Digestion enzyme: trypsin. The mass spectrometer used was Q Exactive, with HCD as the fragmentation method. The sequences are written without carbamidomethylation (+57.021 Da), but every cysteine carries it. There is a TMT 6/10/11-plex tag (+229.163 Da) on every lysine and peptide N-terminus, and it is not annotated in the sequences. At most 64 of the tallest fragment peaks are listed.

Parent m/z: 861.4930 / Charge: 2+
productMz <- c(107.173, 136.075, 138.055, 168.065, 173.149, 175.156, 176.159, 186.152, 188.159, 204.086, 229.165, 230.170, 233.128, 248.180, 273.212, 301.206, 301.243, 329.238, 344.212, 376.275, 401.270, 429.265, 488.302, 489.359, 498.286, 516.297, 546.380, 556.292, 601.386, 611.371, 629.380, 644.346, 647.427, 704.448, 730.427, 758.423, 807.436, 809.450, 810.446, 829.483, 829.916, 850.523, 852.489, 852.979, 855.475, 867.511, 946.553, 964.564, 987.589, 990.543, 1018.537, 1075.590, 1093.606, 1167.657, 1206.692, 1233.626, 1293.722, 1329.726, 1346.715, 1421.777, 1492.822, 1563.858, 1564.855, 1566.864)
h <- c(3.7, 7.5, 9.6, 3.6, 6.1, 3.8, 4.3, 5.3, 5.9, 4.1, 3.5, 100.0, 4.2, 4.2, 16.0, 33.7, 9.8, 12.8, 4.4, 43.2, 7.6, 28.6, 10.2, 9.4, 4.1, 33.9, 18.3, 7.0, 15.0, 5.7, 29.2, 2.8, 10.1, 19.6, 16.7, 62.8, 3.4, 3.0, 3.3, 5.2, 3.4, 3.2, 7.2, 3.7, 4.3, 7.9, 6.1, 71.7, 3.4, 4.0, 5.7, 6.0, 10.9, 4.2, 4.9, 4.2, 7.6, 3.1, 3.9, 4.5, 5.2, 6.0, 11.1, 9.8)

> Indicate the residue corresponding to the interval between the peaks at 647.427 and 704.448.
Gap 57.021: glycine (G), residue mass 57.021.

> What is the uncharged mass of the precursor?
Take the m/z, subtract 1.00728, multiply what remains by 2, and you get 1720.971 Da.

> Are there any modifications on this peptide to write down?
No, none.

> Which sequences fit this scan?
AQSLEPYGTGLK (almost certain, 99%)

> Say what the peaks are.
whole tag = 230.17, y7 = 964.56, b5 = 758.42, y1 = 376.28, b3 = 516.30, b1 = 301.21, b4 = 629.38, b2 = 429.27, y5 = 704.45, y3 = 546.38, a5 = 730.43, a1 = 273.21, a4 = 601.39, y8 = 1093.61, a3 = 488.30, y4 = 647.43, y2 = 489.36, y6 = 867.51, a2 = 401.27, y10 = 1293.72, imm. Y = 136.08, p-H2O++ = 852.49, y7-H2O = 946.55, y8-H2O = 1075.59, b4-H2O = 611.37, b7 = 1018.54, y9 = 1206.69, y11 = 1421.78, b6 = 855.48, b10 = 1233.63, b3-H2O = 498.29, a7 = 990.54, b11 = 1346.72, p-NH3++ = 852.98